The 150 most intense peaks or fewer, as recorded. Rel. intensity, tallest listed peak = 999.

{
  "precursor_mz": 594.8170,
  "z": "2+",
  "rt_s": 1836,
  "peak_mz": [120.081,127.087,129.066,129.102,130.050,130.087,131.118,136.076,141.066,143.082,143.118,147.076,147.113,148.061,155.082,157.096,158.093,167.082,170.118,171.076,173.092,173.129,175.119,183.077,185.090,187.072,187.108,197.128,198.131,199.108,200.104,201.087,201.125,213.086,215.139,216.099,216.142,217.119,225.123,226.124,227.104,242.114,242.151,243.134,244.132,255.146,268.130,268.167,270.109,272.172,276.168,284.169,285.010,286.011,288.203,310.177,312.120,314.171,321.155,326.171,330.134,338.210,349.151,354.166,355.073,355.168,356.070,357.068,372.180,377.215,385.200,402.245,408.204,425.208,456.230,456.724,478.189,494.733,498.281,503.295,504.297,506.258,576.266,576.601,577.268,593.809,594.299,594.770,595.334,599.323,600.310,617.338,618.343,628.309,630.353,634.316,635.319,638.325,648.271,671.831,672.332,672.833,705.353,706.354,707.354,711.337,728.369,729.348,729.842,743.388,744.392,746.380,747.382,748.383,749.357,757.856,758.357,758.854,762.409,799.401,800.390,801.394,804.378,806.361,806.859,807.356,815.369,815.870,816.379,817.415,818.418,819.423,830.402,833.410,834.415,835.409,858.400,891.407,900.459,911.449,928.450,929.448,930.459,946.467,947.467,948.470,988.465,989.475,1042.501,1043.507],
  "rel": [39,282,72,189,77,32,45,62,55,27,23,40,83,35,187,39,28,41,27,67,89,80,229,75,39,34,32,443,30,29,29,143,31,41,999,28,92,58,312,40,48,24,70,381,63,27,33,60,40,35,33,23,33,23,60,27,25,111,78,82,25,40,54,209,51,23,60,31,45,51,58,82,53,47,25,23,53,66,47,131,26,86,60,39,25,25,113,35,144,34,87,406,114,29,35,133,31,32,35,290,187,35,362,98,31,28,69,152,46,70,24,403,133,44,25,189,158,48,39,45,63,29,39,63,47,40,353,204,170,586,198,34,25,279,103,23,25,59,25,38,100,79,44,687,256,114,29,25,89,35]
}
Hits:
* ELLQAQETTR 99%
Mods: none; Chemical formula: C49H85N15O19; Theoretical neutral mass: 1187.6146 Da; Mass error: +4.1 ppm; Intensity explained: 23%; Cleavages seen: 8 of 9; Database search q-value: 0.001; Observed mass: 1187.619 Da
Annotation:
y1-NH3	158.09
y1	175.12
a2	215.14
a2 M+1	216.14
b2-H2O	225.12
b2-H2O M+1	226.12
b2	243.13
y2	276.17
b3-H2O	338.21
y3	377.22
y7-H2O^2	408.20
y4	506.26
y5	634.32
y5 M+1	635.32
y6	705.35
y6 M+1	706.35
y6 M+2	707.35
y7	833.41
y7 M+1	834.42

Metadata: The sample originates from Sporothrix sp. Enzyme used for proteolysis: trypsin. Mass spectrometer: Orbitrap Exploris 480. Fragmentation method: HCD.